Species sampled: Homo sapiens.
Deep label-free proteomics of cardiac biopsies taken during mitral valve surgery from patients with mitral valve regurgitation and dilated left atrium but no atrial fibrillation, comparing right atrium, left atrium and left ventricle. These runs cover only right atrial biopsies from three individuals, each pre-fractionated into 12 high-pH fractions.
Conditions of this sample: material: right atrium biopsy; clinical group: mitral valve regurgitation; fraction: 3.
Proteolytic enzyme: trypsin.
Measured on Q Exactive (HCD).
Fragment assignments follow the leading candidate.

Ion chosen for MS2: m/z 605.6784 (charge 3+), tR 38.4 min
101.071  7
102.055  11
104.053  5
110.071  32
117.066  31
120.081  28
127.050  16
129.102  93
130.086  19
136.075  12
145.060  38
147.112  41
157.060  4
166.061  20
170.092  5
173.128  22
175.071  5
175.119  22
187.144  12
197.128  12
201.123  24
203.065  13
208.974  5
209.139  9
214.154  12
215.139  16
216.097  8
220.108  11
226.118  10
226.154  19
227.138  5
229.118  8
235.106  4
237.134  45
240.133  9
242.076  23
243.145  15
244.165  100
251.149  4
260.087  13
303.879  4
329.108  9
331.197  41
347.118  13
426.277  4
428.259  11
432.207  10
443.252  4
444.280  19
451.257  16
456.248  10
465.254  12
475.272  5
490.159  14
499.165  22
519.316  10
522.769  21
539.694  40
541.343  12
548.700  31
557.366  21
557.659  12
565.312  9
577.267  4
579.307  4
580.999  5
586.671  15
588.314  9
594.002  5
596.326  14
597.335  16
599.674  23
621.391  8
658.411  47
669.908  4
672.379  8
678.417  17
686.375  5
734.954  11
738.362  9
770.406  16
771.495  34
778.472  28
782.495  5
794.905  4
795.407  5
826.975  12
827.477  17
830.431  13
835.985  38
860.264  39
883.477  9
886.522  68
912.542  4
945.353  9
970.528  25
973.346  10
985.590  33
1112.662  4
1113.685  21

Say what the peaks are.
ion	m/z
y1+	147.11
y2+	244.17
y3+	331.20
y4+	444.28
y5+	557.37
y6+	658.41
y7+	771.50
y8+	886.52
y9+	985.59
y10+	1113.69
y11++	621.39
y12++	678.42
y13++	734.95
y14++	778.47
y14+++	519.32
y15++	835.99
y15+++	557.66
y16+++	586.67
b2+	145.06
b3+	260.09
b4+	347.12
b8+	830.43
b9++	465.25
b10++	522.77
b11++	579.31
b13++	686.38
y1-H2O+	129.10
y1-NH3+	130.09
y2-H2O+	226.15
y2-NH3+	227.14
y15-H2O++	826.98
y15-NH3++	827.48
b2-H2O+	127.05
b3-H2O+	242.08
b4-H2O+	329.11
b9-H2O++	456.25
a2+	117.07
parent-H2O+++	599.67
int(SL-CO)	173.13
int(SD-CO)	175.07
int(LT-CO)	187.14
int(LT-H2O)	197.13
int(SL)	201.12
int(SD)	203.07
int(LT)	215.14
int(DL)	229.12
int(NK)	243.15
int(DLTL)	443.25

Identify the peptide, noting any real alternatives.
GSDSLNKKVDLTLLSPK, 99%